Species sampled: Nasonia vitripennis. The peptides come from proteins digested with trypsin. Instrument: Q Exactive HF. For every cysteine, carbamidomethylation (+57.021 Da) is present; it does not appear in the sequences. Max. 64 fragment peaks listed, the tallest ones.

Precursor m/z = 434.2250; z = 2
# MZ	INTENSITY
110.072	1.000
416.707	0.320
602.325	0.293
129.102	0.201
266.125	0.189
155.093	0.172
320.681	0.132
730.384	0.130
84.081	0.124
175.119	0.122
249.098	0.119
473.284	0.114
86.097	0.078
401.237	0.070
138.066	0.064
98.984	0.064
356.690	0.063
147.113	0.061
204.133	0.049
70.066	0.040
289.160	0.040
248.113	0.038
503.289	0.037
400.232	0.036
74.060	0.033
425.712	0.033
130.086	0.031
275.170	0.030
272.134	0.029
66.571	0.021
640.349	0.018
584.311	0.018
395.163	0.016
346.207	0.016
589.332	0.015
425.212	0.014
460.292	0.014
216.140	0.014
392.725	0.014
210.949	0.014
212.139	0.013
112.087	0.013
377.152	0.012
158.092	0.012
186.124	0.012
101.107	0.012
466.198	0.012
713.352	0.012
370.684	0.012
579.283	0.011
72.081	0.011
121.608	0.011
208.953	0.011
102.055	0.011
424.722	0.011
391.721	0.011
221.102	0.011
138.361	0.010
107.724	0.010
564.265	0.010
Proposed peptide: HQEAINR - almost certain, 99%
Monoisotopic mass: 866.4359 Da
Bonds covered: 6 of 6
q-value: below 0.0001
From protein: Regulatory protein zeste (A0A7M7TA91)
Location: 487-493
Taxon: Nasonia vitripennis
Order not fixed by the main ion series: none
Ions assigned: imm H at 110.072, y5 at 602.325, b2 at 266.125, y6 at 730.384, y1 at 175.119, b2-NH3 at 249.098, y4 at 473.284, imm L/I at 86.097, y6-H2O++ at 356.690, y2 at 289.160, b2-H2O at 248.113, p-NH3++ at 425.712, y2-NH3 at 272.134, y5-H2O at 584.311, b3 at 395.163, p-H2O++ at 425.212, imm R-NH3 at 112.087, b3-H2O at 377.152, y1-NH3 at 158.092, b4 at 466.198, y6-NH3 at 713.352, b5 at 579.283, imm E at 102.055